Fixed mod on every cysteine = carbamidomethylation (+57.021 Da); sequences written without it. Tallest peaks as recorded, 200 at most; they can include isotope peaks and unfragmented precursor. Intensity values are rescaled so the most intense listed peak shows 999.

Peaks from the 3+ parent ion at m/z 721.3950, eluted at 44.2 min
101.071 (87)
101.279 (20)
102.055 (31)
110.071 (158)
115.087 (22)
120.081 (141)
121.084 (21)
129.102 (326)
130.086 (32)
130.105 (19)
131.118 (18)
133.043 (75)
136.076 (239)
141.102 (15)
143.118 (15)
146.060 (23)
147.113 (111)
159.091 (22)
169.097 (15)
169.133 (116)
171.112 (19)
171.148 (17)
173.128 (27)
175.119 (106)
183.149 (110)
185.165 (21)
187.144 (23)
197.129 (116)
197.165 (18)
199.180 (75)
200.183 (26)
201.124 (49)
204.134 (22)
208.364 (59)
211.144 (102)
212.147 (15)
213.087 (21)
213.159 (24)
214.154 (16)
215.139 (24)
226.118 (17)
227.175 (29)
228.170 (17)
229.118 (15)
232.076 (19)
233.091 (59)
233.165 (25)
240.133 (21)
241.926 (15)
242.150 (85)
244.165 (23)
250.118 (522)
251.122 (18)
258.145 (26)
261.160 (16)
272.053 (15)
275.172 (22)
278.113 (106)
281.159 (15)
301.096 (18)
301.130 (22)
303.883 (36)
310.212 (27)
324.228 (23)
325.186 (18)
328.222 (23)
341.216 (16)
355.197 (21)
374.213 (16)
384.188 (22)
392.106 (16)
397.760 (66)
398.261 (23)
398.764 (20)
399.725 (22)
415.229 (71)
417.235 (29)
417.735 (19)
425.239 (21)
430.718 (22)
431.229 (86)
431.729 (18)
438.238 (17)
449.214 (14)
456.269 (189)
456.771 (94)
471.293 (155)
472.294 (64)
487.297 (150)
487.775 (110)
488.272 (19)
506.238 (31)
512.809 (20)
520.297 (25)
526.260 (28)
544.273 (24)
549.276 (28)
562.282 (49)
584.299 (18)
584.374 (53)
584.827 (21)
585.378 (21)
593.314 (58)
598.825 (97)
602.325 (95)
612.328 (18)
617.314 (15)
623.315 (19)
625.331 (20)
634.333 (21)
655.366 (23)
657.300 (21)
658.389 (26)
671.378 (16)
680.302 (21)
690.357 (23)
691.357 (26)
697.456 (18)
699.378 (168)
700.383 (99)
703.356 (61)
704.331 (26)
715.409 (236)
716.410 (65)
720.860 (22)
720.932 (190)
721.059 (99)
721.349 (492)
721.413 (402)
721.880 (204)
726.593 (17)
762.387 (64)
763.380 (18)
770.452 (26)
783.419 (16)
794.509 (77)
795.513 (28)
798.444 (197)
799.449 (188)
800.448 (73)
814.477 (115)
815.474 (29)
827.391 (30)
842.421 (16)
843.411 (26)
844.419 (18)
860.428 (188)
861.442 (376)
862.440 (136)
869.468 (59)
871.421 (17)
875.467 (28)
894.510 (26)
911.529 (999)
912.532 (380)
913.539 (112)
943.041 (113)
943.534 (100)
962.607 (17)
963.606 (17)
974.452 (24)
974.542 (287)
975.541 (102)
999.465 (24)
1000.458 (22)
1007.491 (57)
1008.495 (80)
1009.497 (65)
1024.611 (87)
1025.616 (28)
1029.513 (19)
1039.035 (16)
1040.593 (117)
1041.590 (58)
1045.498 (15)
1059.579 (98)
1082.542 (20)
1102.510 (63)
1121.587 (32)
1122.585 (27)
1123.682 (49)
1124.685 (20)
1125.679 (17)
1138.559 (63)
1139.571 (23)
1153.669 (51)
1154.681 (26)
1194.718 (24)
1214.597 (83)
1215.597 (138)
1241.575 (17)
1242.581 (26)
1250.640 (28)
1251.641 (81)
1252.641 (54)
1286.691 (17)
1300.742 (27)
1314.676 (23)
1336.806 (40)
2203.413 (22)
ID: NYPEGHKAAAVLPVLDLAQR
Conf.: 0.99
Runners-up: n/a
Chemical formula: C97H156N28O28; Precursor mass error: -0.6 ppm; Intensity explained: 34%; From protein: NADH dehydrogenase [ubiquinone] flavoprotein 2, mitochondrial (NDUFV2, P19404); Organism: Homo sapiens; Precursor neutral mass: 2161.163 Da; Residues the ladder does not order: N1-Y2, E4-A8, A18-Q19
What each peak is: {"175.119": "y_1", "374.213": "y_3", "487.297": "y_4", "602.325": "y_5", "715.409": "y_6", "814.477": "y_7", "911.529": "y_8", "456.269": "y_8^2", "1024.611": "y_9", "512.809": "y_9^2", "1123.682": "y_10", "1194.718": "y_11", "894.510": "y_17^2", "943.041": "y_18^2", "278.113": "b_2", "449.214": "b_8^2", "1138.559": "b_11", "1251.641": "b_12", "250.118": "a_2", "242.150": "internal AAV", "310.212": "internal VLP", "425.239": "internal PVLD", "549.276": "internal PEGHK", "101.071": "immonium Q", "102.055": "immonium E", "110.071": "immonium H", "136.076": "immonium Y", "251.122": "a_2 isotope", "456.771": "y_8^2 isotope", "716.410": "y_6 isotope", "815.474": "y_7 isotope", "912.532": "y_8 isotope", "913.539": "y_8 2nd isotope", "1025.616": "y_9 isotope", "1124.685": "y_10 isotope", "1125.679": "y_10 2nd isotope", "1139.571": "b_11 isotope", "1252.641": "b_12 isotope"}

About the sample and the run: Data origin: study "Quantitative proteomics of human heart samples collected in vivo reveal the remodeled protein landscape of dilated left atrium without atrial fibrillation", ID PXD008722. The biological material was derived from Homo sapiens. Digestion protease: trypsin. Spectra were acquired by HCD fragmentation; the instrument was Q Exactive.